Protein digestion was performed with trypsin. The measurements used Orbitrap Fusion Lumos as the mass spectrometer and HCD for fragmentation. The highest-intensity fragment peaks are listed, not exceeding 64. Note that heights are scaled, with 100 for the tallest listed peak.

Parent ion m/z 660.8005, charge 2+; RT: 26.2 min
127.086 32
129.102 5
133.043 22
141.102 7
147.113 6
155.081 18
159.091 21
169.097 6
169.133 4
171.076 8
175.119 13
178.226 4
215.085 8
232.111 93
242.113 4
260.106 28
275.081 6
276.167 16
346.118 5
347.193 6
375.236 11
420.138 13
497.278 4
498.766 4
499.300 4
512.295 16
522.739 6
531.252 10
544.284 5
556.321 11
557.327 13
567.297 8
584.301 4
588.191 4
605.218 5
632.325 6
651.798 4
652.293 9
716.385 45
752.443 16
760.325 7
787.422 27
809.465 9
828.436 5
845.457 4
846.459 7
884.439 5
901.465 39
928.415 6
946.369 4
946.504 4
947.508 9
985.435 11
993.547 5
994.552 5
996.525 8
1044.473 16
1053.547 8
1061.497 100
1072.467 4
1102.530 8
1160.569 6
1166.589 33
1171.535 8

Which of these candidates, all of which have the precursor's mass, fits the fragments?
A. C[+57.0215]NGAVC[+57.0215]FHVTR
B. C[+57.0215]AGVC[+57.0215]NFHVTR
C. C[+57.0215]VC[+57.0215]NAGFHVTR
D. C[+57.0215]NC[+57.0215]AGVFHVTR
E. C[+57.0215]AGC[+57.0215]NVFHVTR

Candidate C: C[+57.0215]VC[+57.0215]NAGFHVTR. The b and y ions that match come to 7 for A, 6 for B, 14 for C, 7 for D and 6 for E.

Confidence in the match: 0.99
Ion assignments: 1061.497 y9; 232.111 a2; 716.385 y6; 901.465 y8; 260.106 b2; 787.422 y7; 133.043 a1; 512.295 y4; 1044.473 y9-NH3; 276.167 y2; 420.138 b3; 175.119 y1; 375.236 y3; 531.252 y9++; 652.293 p-NH3++; 522.739 y9-NH3++; 1160.569 y10; 275.081 internal C[+57.0215]N; 346.118 internal C[+57.0215]NA; 884.439 y8-NH3; 605.218 b5; 946.369 b8; 588.191 b5-NH3; 651.798 p-H2O++